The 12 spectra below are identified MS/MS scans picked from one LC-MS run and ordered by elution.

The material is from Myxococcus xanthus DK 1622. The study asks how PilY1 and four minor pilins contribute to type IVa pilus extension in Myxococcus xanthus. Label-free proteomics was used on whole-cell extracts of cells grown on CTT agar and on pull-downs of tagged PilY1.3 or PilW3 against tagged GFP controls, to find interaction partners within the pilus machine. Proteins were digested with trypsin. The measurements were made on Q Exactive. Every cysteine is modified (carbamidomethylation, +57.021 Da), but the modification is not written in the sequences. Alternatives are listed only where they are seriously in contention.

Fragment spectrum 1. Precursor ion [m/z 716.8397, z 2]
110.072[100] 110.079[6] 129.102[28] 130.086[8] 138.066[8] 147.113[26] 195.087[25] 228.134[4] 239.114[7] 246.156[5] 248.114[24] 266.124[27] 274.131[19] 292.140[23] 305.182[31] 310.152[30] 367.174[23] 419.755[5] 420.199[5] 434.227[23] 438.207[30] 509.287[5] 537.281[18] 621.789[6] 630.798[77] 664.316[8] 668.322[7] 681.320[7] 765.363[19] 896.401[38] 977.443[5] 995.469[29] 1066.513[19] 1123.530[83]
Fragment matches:
m/z 147.11: y1 +K
m/z 305.18: y3 +GT
m/z 434.23: y4 +E
m/z 664.32: y6 +TE
m/z 765.36: y7 +T
m/z 896.40: y8 +M
m/z 995.47: y9 +V
m/z 1066.51: y10 +A
m/z 1123.53: y11 +G
m/z 630.80: y12²⁺ +H
m/z 681.32: y13²⁺ +T
m/z 310.15: b3 +ATH
m/z 367.17: b4 +G
m/z 438.21: b5 +A
m/z 537.28: b6 +V
m/z 668.32: b7 +M
m/z 129.10: y1-H2O
m/z 130.09: y1-NH3
m/z 621.79: y12-H2O²⁺
m/z 292.14: b3-H2O
m/z 420.20: b5-H2O
m/z 509.29: a6
m/z 195.09: HG internal
m/z 228.13: GAV internal
m/z 239.11: TH internal
m/z 266.12: HGA internal
m/z 110.07: imm H
Call: ATHGAVMTTEEGTK (0.99)

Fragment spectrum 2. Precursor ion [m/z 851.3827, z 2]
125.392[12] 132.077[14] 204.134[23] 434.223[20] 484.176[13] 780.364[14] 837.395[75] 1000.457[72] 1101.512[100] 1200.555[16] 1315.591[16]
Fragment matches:
m/z 204.13: y2 +GK
m/z 434.22: y4 +TE
m/z 780.36: y8
m/z 837.40: y9 +G
m/z 1000.46: y10 +Y
m/z 1101.51: y11 +T
m/z 1200.56: y12 +V
m/z 1315.59: y13 +D
m/z 484.18: b6-H2O
Call: GGQGSDVTYGSASTTEGK (0.90)

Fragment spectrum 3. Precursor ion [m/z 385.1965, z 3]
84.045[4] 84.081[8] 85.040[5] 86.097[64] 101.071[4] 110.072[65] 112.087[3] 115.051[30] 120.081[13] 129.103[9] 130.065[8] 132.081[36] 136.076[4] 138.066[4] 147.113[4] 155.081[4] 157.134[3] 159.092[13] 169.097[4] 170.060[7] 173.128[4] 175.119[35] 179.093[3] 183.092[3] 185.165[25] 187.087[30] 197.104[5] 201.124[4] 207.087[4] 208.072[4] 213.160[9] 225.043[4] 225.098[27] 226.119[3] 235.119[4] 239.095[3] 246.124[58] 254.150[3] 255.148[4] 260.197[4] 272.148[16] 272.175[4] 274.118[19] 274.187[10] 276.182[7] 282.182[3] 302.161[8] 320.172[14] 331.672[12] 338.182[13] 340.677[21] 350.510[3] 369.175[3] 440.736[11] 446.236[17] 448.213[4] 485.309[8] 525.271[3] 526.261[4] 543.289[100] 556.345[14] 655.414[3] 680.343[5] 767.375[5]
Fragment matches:
m/z 175.12: y1 +R
m/z 446.24: y4 +GVD
m/z 543.29: y5 +P
m/z 272.15: y5²⁺
m/z 680.34: y6 +H
m/z 340.68: y6²⁺
m/z 767.38: y7 +S
m/z 440.74: y8²⁺ +L
m/z 274.12: b2 +SW
m/z 526.26: y5-NH3
m/z 331.67: y6-H2O²⁺
m/z 246.12: a2
m/z 155.08: PG internal
m/z 173.13: LS-CO internal
m/z 197.10: SH-CO internal
m/z 201.12: LS internal
m/z 207.09: SH-H2O internal
m/z 225.10: SH internal
m/z 235.12: HP internal
m/z 254.15: PGV internal
m/z 320.17: LSH-H2O internal
m/z 338.18: LSH internal
m/z 369.18: PGVD internal
m/z 86.10: imm L/I
m/z 110.07: imm H
m/z 112.09: imm R-NH3
m/z 159.09: imm W
Call: SWLSHPGVDR (0.98)

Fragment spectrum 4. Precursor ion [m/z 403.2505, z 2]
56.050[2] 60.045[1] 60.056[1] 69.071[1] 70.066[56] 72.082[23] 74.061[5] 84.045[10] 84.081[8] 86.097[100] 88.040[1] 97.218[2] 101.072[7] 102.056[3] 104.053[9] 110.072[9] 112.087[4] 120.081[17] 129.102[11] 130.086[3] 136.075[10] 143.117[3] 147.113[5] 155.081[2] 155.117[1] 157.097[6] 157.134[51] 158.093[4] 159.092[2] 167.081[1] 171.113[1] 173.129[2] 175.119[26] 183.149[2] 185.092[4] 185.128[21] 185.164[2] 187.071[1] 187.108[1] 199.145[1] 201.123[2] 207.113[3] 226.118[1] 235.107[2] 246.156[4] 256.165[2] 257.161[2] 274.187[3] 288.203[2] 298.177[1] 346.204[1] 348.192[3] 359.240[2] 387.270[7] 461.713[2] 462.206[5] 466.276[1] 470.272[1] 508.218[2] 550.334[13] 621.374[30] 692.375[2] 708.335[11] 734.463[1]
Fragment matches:
m/z 175.12: y1 +R
m/z 274.19: y2 +V
m/z 387.27: y3 +L
m/z 550.33: y4 +Y
m/z 621.37: y5 +A
m/z 734.46: y6 +L
m/z 185.13: b2 +AL
m/z 256.17: b3 +A
m/z 158.09: y1-NH3
m/z 257.16: y2-NH3
m/z 157.13: a2
m/z 207.11: AY-CO internal
m/z 235.11: AY internal
m/z 348.19: LAY internal
m/z 72.08: imm V
m/z 86.10: imm L/I
m/z 112.09: imm R-NH3
m/z 136.08: imm Y
Call: ALAYLVR (0.99)

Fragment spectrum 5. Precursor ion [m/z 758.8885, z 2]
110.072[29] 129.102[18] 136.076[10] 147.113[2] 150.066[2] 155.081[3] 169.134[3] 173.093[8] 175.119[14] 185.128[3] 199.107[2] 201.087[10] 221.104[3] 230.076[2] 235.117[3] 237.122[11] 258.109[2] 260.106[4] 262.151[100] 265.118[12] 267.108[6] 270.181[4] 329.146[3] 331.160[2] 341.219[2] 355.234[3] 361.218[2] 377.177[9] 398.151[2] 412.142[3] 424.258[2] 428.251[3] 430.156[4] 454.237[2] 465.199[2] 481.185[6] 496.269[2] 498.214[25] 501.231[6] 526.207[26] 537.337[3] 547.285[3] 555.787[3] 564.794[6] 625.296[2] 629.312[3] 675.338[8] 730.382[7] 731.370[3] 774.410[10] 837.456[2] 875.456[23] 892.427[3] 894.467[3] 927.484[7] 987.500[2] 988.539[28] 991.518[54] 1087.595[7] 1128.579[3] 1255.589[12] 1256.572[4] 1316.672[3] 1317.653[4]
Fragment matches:
m/z 175.12: y1 +R
m/z 262.15: y2 +S
m/z 361.22: y3 +V
m/z 547.29: y5 +AD
m/z 675.34: y6 +Q
m/z 774.41: y7 +V
m/z 875.46: y8 +T
m/z 988.54: y9 +L
m/z 1087.60: y10 +V
m/z 1316.67: y13 +GGD
m/z 201.09: b2 +AE
m/z 258.11: b3 +G
m/z 430.16: b5 +GD
m/z 412.14: b5-H2O
m/z 173.09: a2
m/z 230.08: GGD internal
m/z 329.15: GGDV internal
Call: AEGGDVLTVQADVSR (0.90)

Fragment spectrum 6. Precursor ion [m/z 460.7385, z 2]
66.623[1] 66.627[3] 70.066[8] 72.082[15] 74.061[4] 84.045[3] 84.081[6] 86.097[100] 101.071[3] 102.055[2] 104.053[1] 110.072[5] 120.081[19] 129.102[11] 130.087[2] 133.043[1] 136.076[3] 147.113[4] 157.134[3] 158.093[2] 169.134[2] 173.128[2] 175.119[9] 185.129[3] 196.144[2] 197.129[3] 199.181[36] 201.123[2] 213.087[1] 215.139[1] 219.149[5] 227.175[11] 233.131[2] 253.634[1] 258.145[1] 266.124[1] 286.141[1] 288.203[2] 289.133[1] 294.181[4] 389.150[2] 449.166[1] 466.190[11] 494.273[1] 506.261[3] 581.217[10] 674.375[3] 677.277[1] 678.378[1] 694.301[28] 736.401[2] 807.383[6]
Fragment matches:
m/z 175.12: y1 +R
m/z 466.19: y3 +CM
m/z 581.22: y4 +D
m/z 694.30: y5 +L
m/z 807.38: y6 +L
m/z 227.18: b2 +LL
m/z 158.09: y1-NH3
m/z 289.13: y2-NH3
m/z 449.17: y3-NH3
m/z 677.28: y5-NH3
m/z 199.18: a2
m/z 389.15: LDC internal
m/z 86.10: imm L/I
m/z 104.05: imm M
m/z 133.04: imm C(cam)
Call: LLLDCMR (0.99)

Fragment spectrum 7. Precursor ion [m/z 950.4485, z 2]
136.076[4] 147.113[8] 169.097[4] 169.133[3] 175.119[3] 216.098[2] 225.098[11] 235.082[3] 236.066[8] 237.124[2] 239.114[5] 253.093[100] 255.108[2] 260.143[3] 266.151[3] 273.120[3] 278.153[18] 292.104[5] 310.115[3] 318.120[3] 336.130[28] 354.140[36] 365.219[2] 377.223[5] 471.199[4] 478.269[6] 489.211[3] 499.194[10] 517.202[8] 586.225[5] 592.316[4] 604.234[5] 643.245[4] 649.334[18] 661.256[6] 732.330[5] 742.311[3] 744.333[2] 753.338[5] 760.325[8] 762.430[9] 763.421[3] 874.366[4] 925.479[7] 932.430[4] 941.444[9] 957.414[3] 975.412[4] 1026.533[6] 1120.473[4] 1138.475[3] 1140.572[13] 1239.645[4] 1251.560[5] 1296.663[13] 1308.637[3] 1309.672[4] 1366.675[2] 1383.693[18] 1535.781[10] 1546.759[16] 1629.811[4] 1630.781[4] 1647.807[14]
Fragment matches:
m/z 147.11: y1 +K
m/z 278.15: y2 +M
m/z 377.22: y3 +V
m/z 478.27: y4 +T
m/z 592.32: y5 +N
m/z 649.33: y6 +G
m/z 925.48: y8 +YL
m/z 1026.53: y9 +T
m/z 1140.57: y10 +N
m/z 1239.65: y11 +V
m/z 1296.66: y12 +G
m/z 1383.69: y13 +S
m/z 1546.76: y14 +Y
m/z 1647.81: y15 +T
m/z 253.09: b2 +DH
m/z 354.14: b3 +T
m/z 517.20: b4 +Y
m/z 604.23: b5 +S
m/z 661.26: b6 +G
m/z 760.33: b7 +V
m/z 874.37: b8 +N
m/z 975.41: b9 +T
m/z 1138.48: b10 +Y
m/z 1251.56: b11 +L
m/z 260.14: y2-H2O
m/z 1366.68: y13-NH3
m/z 1629.81: y15-H2O
m/z 1630.78: y15-NH3
m/z 235.08: b2-H2O
m/z 336.13: b3-H2O
m/z 499.19: b4-H2O
m/z 586.23: b5-H2O
m/z 643.25: b6-H2O
m/z 742.31: b7-H2O
m/z 957.41: b9-H2O
m/z 1120.47: b10-H2O
m/z 753.34: b14-H2O²⁺
m/z 225.10: a2
m/z 489.21: a4
m/z 732.33: a7
m/z 941.44: p-H2O²⁺
m/z 216.10: NT internal
m/z 239.11: HT internal
m/z 255.11: GNT-H2O internal
m/z 273.12: GNT internal
m/z 136.08: imm Y
Call: DHTYSGVNTYLGNTVMK (0.99)

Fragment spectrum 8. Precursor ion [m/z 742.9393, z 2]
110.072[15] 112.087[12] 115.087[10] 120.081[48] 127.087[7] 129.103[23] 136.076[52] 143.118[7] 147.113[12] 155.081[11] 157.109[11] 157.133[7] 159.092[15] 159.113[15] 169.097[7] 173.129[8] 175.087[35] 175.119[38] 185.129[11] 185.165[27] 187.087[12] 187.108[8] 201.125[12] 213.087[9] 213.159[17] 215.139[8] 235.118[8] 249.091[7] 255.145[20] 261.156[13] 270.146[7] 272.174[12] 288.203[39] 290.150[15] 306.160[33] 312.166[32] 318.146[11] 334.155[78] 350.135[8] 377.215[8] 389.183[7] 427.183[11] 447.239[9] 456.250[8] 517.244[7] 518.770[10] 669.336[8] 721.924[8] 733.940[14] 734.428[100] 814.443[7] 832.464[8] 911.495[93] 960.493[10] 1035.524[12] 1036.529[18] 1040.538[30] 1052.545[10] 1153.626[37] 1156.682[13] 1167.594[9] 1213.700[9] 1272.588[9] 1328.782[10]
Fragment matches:
m/z 175.12: y1 +R
m/z 272.17: y2 +P
m/z 832.46: y8
m/z 1328.78: y13
m/z 1156.68: b11
m/z 1213.70: b12 +G
m/z 157.11: y1-H2O
m/z 255.15: y2-NH3
m/z 312.17: y3-NH3
m/z 814.44: y8-H2O
m/z 733.94: p-H2O²⁺
m/z 734.43: p-NH3²⁺
m/z 112.09: imm R-NH3
m/z 120.08: imm F
Call: RVGNLLFLSGVGPR (0.90)
Further peaks fit a co-eluting peptide: FWIEPAAVETAPR [z=2] - b2 334.16, b3 447.24, y9 911.50, y10 1040.54, y11 1153.63

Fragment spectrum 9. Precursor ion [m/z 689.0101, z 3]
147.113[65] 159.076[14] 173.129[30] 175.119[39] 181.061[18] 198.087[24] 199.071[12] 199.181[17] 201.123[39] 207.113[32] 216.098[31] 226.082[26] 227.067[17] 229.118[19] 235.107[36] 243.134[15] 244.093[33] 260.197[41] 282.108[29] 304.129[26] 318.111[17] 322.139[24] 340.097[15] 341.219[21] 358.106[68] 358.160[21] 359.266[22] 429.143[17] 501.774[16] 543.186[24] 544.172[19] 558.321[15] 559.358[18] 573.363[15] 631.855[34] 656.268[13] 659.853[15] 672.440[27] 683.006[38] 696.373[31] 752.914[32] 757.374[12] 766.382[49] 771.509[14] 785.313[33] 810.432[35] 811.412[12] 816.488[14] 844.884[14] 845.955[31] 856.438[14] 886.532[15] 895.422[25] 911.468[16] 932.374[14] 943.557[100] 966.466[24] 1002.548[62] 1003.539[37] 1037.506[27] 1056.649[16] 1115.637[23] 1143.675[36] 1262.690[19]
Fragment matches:
m/z 147.11: y1 +K
m/z 260.20: y2 +I
m/z 359.27: y3 +V
m/z 573.36: y5 +VD
m/z 816.49: y7 +KD
m/z 1002.55: y9 +GE
m/z 501.77: y9²⁺
m/z 1115.64: y10 +L
m/z 558.32: y10²⁺
m/z 1262.69: y11 +F
m/z 631.86: y11²⁺
m/z 696.37: y12²⁺ +E
m/z 752.91: y13²⁺ +I
m/z 810.43: y14²⁺ +D
m/z 845.96: y15²⁺ +A
m/z 911.47: y16²⁺ +M
m/z 244.09: b2 +QD
m/z 226.08: b2-H2O
m/z 227.07: b2-NH3
m/z 358.11: b3-NH3
m/z 429.14: b4-NH3
m/z 543.19: b5-H2O
m/z 544.17: b5-NH3
m/z 656.27: b6-H2O
m/z 785.31: b7-H2O
m/z 932.37: b8-H2O
m/z 844.88: b15-H2O²⁺
m/z 216.10: a2
m/z 683.01: p-H2O³⁺
m/z 201.12: DI-CO internal
m/z 229.12: DI internal
m/z 243.13: IE internal
m/z 318.11: DMA internal
m/z 358.16: DIE internal
Call: QDMADIEFLGEKDVDVIK (0.99)
Further peaks fit a co-eluting peptide: YASIGDVIVVSVR [z=2] - y1 175.12, b2 235.11, b3 322.14, y5 559.36, y6 672.44, y7 771.51, y8 886.53, y9 943.56, y10 1056.65, y11 1143.68

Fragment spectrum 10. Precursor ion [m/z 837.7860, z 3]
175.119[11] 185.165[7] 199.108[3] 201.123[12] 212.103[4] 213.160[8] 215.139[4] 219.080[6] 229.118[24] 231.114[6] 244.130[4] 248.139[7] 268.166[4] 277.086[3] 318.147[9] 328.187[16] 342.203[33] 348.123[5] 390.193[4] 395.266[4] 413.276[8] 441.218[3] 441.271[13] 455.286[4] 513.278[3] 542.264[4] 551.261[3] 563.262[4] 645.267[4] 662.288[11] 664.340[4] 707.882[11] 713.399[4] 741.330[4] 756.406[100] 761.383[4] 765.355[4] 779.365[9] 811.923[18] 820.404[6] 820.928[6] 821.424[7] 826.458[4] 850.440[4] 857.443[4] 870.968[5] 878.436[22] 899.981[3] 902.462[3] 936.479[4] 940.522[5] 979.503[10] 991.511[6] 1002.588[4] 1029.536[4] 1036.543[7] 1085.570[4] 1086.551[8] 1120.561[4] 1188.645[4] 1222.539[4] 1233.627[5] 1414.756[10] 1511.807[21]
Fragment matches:
m/z 175.12: y1 +R
m/z 1002.59: y9
m/z 1414.76: y13
m/z 707.88: y13²⁺
m/z 1511.81: y14 +P
m/z 756.41: y14²⁺
m/z 820.93: y15²⁺ +E
m/z 979.50: y18²⁺ +SMV
m/z 1085.57: y20²⁺ +VL
m/z 229.12: b2 +LD
m/z 342.20: b3 +L
m/z 441.27: b4 +V
m/z 811.92: y15-H2O²⁺
m/z 201.12: a2
m/z 413.28: a4
m/z 185.17: LV-CO internal
m/z 213.16: LV internal
m/z 219.08: SM internal
m/z 231.11: MV internal
m/z 318.15: SMV internal
m/z 328.19: DLV internal
m/z 821.42: y15²⁺ iso1
Call: LDLVLSMVEPPEGESGKETVLLR (0.90)

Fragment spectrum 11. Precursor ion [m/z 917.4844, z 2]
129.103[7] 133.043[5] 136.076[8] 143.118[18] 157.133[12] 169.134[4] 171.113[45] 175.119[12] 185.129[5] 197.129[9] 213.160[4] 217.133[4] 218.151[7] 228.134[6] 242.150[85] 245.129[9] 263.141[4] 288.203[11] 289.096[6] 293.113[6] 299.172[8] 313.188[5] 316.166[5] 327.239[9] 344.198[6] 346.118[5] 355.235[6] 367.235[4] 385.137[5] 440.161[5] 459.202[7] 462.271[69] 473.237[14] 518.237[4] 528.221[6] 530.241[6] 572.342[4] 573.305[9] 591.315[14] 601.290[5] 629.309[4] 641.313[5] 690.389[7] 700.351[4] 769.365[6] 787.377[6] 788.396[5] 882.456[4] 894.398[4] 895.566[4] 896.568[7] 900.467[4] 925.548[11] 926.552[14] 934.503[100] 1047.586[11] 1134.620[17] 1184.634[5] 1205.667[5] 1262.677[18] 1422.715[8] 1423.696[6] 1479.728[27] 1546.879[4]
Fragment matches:
m/z 218.15: y2 +AK
m/z 462.27: y4 +PF
m/z 591.32: y5 +E
m/z 690.39: y6 +V
m/z 934.50: y8 +PF
m/z 1047.59: y9 +I
m/z 1134.62: y10 +S
m/z 1205.67: y11 +A
m/z 1262.68: y12 +G
m/z 1422.72: y13 +C
m/z 1479.73: y14 +G
m/z 171.11: b2 +AV
m/z 242.15: b3 +A
m/z 355.24: b4 +I
m/z 629.31: b7 +GCG
m/z 700.35: b8 +A
m/z 787.38: b9 +S
m/z 900.47: b10 +I
m/z 129.10: y1-H2O
m/z 573.31: y5-H2O
m/z 788.40: y15-NH3²⁺
m/z 769.37: b9-H2O
m/z 882.46: b10-H2O
m/z 143.12: a2
m/z 327.24: a4
m/z 157.13: AI-CO internal
m/z 185.13: AI internal
m/z 217.13: PF-CO internal
m/z 245.13: PF internal
m/z 289.10: CGA internal
m/z 316.17: PFA internal
m/z 344.20: PFV internal
m/z 346.12: GCGA internal
m/z 473.24: PFVE internal
m/z 133.04: imm C(cam)
Call: AVAIGCGASIPFVEPFAK (0.99)

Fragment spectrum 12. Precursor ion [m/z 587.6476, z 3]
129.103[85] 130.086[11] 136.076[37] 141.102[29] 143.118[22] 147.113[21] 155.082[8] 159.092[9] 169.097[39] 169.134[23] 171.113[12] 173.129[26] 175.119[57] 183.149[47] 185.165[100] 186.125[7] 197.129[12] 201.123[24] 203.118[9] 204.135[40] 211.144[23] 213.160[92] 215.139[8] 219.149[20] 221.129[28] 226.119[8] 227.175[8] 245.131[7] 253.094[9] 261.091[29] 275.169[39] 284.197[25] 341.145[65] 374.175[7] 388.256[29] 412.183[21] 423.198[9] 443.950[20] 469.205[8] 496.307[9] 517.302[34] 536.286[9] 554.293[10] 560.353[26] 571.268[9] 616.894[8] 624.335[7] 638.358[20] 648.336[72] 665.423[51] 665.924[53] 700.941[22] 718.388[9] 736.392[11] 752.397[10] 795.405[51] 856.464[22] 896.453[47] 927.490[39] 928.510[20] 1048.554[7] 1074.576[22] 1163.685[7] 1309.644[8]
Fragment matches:
m/z 147.11: y1 +K
m/z 204.14: y2 +G
m/z 275.17: y3 +A
m/z 388.26: y4 +L
m/z 517.30: y5 +E
m/z 648.34: y6 +M
m/z 795.41: y7 +F
m/z 896.45: y8 +T
m/z 1309.64: y13
m/z 213.16: b2 +VL
m/z 284.20: b3 +A
m/z 624.34: b7
m/z 752.40: b9 +AG
m/z 129.10: y1-H2O
m/z 130.09: y1-NH3
m/z 186.13: y2-H2O
m/z 1048.55: y10-H2O
m/z 185.17: a2
m/z 226.12: PAG internal
m/z 341.15: PAGD internal
m/z 374.18: MEL internal
m/z 412.18: PAGDA internal
m/z 469.21: PAGDAG internal
Call: VLAPAGDAGLTFMELAGK (0.99)